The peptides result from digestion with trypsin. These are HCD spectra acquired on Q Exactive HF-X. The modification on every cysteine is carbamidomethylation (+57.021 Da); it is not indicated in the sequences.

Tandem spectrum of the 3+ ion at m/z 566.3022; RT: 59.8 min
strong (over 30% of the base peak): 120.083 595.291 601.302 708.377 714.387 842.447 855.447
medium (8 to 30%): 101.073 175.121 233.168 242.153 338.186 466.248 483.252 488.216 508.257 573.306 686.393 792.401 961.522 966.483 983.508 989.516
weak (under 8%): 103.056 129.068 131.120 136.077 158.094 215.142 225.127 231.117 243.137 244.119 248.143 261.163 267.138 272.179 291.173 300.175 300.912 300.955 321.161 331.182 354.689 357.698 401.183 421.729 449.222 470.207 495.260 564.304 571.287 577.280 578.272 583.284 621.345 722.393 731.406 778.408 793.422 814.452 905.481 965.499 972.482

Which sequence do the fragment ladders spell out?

A neutral mass of 1695.885 Da follows from the precursor at m/z 566.3022 with charge 3+.

Reading from the C-terminal end, the y series starts at water plus a proton (19.018):
y1 175.121: +156.103 = R
y2 338.186: +163.065 = Y
y3 466.248: +128.062 = Q
y4 595.291: +129.043 = E
y5 708.377: +113.086 = L/I
y6 855.447: +147.070 = F
y7 983.508: +128.061 = Q
The last y ion falls 713.38 short of MH+, which corresponds to an unassigned stretch

We read the b series from the N-terminus, starting from a proton (1.007):
b(n) 401.183: +400.176 = an unassigned stretch
b(n) 488.216: +87.033 = S
b(n) 601.302: +113.086 = L/I
b(n) 714.387: +113.085 = L/I
b(n) 842.447: +128.060 = Q
b(n) 989.516: +147.069 = F

Sequence with mass gaps: {400.176}SLLQFLEQYR. Each L may be isoleucine.

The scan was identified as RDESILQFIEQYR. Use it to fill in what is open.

RDE weighs 400.171, for the gap of 400.176.
The peptide's calculated mass is 1695.858 Da.

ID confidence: very strong
Ion assignments: y(1) (175.121); y(2) (338.186); y(3) (466.248); y(4) (595.291); y(5) (708.377); y(5)(2+) (354.689); y(6) (855.447); y(7) (983.508); b(3) (401.183); b(4) (488.216); b(5) (601.302); b(6) (714.387); b(6)(2+) (357.698); b(7) (842.447); b(7)(2+) (421.729); b(8) (989.516); b(8)(2+) (495.260); y(1)-17 (158.094); y(2)-17 (321.161); y(3)-17 (449.222); y(4)-18 (577.280); y(7)-18 (965.499); y(7)-17 (966.483); y(7)-18(2+) (483.252); b(4)-18 (470.207); b(8)-17 (972.482); a(5) (573.306); a(6) (686.393); a(7) (814.452); a(8) (961.522); IE-28 internal (215.142); IE-18 internal (225.127); FI-28 internal (233.168); LQ internal (242.153); IE internal (243.137); FI internal (261.163); immonium Q (101.073); immonium F (120.083); immonium Y (136.077)